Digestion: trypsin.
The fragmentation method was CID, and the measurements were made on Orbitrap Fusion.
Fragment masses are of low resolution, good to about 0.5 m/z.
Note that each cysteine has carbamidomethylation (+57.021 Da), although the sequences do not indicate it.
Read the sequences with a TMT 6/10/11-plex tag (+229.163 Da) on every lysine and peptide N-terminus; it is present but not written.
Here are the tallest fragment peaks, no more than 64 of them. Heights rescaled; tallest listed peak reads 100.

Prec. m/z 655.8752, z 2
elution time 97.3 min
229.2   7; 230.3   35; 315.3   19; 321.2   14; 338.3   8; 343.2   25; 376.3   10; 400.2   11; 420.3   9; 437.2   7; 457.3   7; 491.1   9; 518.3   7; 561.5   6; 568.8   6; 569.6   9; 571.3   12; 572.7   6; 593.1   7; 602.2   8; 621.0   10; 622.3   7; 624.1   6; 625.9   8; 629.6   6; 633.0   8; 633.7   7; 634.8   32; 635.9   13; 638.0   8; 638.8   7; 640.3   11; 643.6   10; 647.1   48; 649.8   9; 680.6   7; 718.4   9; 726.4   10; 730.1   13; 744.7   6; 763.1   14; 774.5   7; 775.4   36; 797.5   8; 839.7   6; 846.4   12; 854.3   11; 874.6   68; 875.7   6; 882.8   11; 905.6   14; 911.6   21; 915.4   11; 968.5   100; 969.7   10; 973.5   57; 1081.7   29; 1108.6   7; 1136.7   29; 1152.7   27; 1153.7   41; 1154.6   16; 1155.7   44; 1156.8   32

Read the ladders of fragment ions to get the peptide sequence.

Charge 2+ and m/z 655.8752 put the neutral mass of the precursor at 1309.736 Da.

The y ions, taken from the C-terminus, build up from water plus a proton (19.018):
y2 338.3: +319.3 = a gap that fits R + Y (order open)
y3 437.2: +98.9 = V
y ion 797.5: +360.3 = an unresolved gap
y ion 911.6: +114.1 = tentatively N, or G + G
y ion 968.5: +56.9 = G
MH+ - last y ion: 342.2 = L/I with the terminal +229.16

Stepping through the b ions from the N-terminus, beginning from a proton (1.007):
b1 343.2: +342.2 = L/I with the terminal +229.16
b2 400.2: +57.0 = G
b3 457.3: +57.1 = G
b ion 571.3: +114.0 = tentatively N, or G + G
b ion 718.4: +147.1 = F
b ion 775.4: +57.0 = G
b ion 874.6: +99.2 = V
b ion 973.5: +98.9 = V
b ion 1136.7: +163.2 = Y
Going from the last b ion to the whole peptide (MH+ minus water): 156.0 = R

Given the precursor mass, the b ion at 457.3 and the y ion at 797.5 break bonds that are 57.0 apart: G
Given the precursor mass, the b ion at 571.3 and the y ion at 797.5 break bonds that are 57.0 apart: G

The match is LGGGGFGVVYR (calculated mass 1309.735 Da). The steps do not tell L from I, so the letters chosen there are not shown by the ladders.

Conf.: almost certain, 99%
Annotation:
315.3: a1
321.2: y2-NH3
338.3: y2
343.2: b1
400.2: b2
420.3: y3-NH3
437.2: y3
457.3: b3
518.3: y4-H2O
571.3: b5
647.1: p-H2O(2+)
718.4: b6
775.4: b7
797.5: y7
874.6: b8
875.7: b8+i
911.6: y9
968.5: y10
969.7: y10+i
973.5: b9
1108.6: a10
1136.7: b10